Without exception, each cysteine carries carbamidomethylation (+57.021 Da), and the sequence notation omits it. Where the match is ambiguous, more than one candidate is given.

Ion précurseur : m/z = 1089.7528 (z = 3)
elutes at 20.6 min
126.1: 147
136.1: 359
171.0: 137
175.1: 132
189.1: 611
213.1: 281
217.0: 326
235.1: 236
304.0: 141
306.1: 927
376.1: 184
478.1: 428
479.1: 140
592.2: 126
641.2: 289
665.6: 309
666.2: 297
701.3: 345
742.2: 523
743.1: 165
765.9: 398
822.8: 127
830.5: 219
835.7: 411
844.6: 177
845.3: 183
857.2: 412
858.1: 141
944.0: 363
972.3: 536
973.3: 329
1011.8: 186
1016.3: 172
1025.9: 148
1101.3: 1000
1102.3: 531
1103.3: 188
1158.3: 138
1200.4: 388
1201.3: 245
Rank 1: SEPDYSEDHGDAAGDAEGTYVEDDTYGDMR
Estimated confidence: fairly confident, 90%
Alternative assignments: -
Chemical formula: C133H187N35O60S
Monoisotopic mass: 3266.2378 Da
Error: -0.4 ppm
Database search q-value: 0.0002
Order taken from the database: S1-E2, P3-Y5, S6-Y20, G27-D28
Explained peaks: imm. Y (136.1), y1 (175.1), a2 (189.1), b2 (217.0), y2 (306.1), y4 (478.1), y4 iso1 (479.1), b5 (592.2), y5 (641.2), y6 (742.2), y6 iso1 (743.1), y7 (857.2), y7 iso1 (858.1), y8 (972.3), y8 iso1 (973.3), y9 (1101.3), y9 iso1 (1102.3), y10 (1200.4), y10 iso1 (1201.3)

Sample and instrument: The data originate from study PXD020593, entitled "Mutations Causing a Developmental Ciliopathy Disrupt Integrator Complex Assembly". The study's record names Drosophila melanogaster and Homo sapiens. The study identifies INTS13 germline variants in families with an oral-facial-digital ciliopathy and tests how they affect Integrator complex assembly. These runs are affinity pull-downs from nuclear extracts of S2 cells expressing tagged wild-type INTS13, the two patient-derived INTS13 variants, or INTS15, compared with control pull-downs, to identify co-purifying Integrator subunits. Experimental condition: strain: S2. Cleavage enzyme: trypsin. Spectra were acquired on Orbitrap Fusion. Expect fragment mass errors of up to 0.5 m/z.